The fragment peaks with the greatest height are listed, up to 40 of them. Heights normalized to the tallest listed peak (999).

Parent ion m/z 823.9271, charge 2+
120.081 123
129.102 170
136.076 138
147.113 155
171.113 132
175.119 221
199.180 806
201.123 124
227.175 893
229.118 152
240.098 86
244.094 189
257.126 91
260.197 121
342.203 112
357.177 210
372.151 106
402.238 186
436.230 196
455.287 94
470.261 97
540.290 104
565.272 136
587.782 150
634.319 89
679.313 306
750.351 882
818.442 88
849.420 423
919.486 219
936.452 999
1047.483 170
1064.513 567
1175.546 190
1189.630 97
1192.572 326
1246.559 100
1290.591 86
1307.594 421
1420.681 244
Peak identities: 936.452 = y8+, 227.175 = b2+, 750.351 = y6+, 199.180 = a2+, 1064.513 = y9+, 849.420 = y7+, 1307.594 = y11+, 1192.572 = y10+, 679.313 = y5+, 1420.681 = y12+, 175.119 = y1+, 357.177 = int. LDQ, 436.230 = y3+, 1175.546 = y10-NH3+, 244.094 = int. DQ, 1047.483 = y9-NH3+, 229.118 = int. LD, 587.782 = y10-H2O++, 565.272 = y4+, 171.113 = int. VA, 201.123 = int. LD-CO, 120.081 = immonium F, 342.203 = int. LLD, 372.151 = int. DQQ, 470.261 = int. LLDQ, 455.287 = b4+, 257.126 = int. QQ
Peptide: LLLDQQSVANENFR (prob. 0.99)
Modifications: none
Monoisotopic mass: 1645.8424 Da
Precursor error: -1.7 ppm
Precursor neutral mass: 1645.840 Da
Order taken from the database: N12-F13

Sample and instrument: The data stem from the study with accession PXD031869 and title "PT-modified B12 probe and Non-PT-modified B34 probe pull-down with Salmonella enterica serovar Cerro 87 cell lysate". This sample is of Salmonella enterica subsp. enterica serovar Cerro origin. Experimental condition: strain: Cerro 87; material: cell lysate pull-down; medium: LB; treatment: PT-modified DNA probe B12 pull-down. Digestion: trypsin. Data acquired on Q Exactive.